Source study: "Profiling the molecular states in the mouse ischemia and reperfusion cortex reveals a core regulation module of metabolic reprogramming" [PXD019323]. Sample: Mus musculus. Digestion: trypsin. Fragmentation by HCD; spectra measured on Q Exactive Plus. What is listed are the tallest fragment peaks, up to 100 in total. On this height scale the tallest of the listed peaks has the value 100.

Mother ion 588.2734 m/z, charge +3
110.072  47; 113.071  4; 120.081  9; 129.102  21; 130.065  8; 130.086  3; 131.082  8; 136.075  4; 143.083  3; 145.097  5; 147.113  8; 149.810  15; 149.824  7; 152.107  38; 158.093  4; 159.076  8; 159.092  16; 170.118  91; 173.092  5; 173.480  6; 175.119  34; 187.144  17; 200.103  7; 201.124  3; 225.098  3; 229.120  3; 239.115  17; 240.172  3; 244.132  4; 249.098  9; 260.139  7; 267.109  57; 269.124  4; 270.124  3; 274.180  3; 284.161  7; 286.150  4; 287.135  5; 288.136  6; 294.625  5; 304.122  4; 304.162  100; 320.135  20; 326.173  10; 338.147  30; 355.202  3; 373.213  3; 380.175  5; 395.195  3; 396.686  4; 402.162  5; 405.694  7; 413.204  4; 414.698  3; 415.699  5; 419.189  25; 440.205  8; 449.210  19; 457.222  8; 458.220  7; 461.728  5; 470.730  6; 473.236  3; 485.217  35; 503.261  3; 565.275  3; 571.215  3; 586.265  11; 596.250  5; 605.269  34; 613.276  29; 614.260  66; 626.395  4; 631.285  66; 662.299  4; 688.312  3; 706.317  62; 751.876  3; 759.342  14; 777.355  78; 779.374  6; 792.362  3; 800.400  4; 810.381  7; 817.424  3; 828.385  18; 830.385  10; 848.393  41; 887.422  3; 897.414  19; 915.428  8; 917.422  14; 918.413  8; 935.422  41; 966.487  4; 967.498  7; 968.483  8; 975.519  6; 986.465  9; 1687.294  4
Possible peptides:
1) HEAFEK(hib)SAATWDER 0.90
Modifications: hydroxyisobutyrylation on K6
Formula: C77H111N21O27
Matched intensity: 71%
Protein: Spectrin beta chain, non-erythrocytic 1 (Sptbn1, Q62261)
Location: 2059-2072
Species: Mus musculus
Neutral mass: 1761.798 Da
Residues whose order the peaks leave open: H1-E2
Peak annotations:
- imm(H), 110.07
- imm(F), 120.08
- SA-28 internal, 131.08
- AA internal, 143.08
- AT-28 internal, 145.10
- y1-17, 158.09
- SA internal, 159.08
- imm(W), 159.09
- AT internal, 173.09
- y1, 175.12
- a2, 239.12
- b2-18, 249.10
- TW-28 internal, 260.14
- b2, 267.11
- TW-18 internal, 270.12
- y2-18, 286.15
- y2-17, 287.14
- TW internal, 288.14
- y4-17^2, 294.63
- y2, 304.16
- b3-18, 320.14
- b3, 338.15
- y6-18^2, 380.18
- y3-17, 402.16
- b6-18^2, 405.69
- b6^2, 414.70
- y7-18^2, 415.70
- y3, 419.19
- b7-18^2, 449.21
- a4, 457.22
- b7^2, 458.22
- b4, 485.22
- a5, 586.27
- b5-18, 596.25
- y4, 605.27
- b5, 614.26
- y10-17^2, 631.29
- y5-18, 688.31
- y5, 706.32
- y6-18, 759.34
- y6, 777.36
- a6, 800.40
- b6-18, 810.38
- b6, 828.39
- y7-18, 830.39
- y7, 848.39
- b7-18, 897.41
- b7, 915.43
- y8-18, 917.42
- y8, 935.42
- b8, 986.47